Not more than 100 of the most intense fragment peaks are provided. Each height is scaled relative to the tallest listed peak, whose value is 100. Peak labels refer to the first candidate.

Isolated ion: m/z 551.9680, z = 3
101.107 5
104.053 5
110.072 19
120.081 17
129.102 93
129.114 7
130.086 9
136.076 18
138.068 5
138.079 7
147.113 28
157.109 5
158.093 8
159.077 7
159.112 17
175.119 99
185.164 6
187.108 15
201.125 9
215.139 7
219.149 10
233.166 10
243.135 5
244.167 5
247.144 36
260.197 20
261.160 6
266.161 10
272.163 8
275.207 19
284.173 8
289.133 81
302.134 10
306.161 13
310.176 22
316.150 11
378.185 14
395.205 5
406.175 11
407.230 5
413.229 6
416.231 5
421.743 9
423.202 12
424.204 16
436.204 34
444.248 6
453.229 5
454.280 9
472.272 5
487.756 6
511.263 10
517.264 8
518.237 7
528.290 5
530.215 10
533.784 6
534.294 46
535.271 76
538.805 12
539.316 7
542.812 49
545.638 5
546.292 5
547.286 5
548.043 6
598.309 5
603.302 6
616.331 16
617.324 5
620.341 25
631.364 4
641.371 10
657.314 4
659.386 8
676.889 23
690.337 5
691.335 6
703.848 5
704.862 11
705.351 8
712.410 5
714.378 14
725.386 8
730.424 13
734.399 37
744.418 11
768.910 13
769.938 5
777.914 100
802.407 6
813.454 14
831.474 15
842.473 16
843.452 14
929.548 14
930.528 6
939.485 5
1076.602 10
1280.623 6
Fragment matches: [(147.113, "y1"), (275.207, "y2"), (616.331, "y5"), (744.418, "y6"), (929.548, "y8"), (1076.602, "y9"), (538.805, "y9^2+"), (620.341, "y10^2+"), (676.889, "y11^2+"), (734.399, "y12^2+"), (777.914, "y13^2+"), (187.108, "b2"), (302.134, "b3"), (690.337, "b12^2+"), (129.102, "y1-H2O"), (130.086, "y1-NH3"), (598.309, "y5-H2O"), (725.386, "y12-H2O^2+"), (768.910, "y13-H2O^2+"), (511.263, "b9-NH3^2+"), (159.112, "a2"), (546.292, "precursor-NH3^3+"), (316.150, "SDL internal"), (101.107, "imm. K"), (120.081, "imm. F"), (136.076, "imm. Y")]
First choice: VSDLYFGKKPEDKK
Assignment confidence: secure, 99%
Could also be: none
Calculated mass: 1652.8774 Da
Mass error: +2.9 ppm
Explained intensity: 35%
Cleavages seen: 10 of 13
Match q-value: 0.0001

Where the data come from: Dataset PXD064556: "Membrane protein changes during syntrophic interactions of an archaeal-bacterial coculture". The study covers Nitratidesulfovibrio vulgaris str. Hildenborough and Methanococcus maripaludis S2. Recorded for this sample: treatment: monoculture; material: whole cells; medium: CCMA medium, anaerobic, 37 °C; time: stationary phase. Proteolysis: trypsin. Note that the data were acquired on Orbitrap Exploris 480 with HCD fragmentation.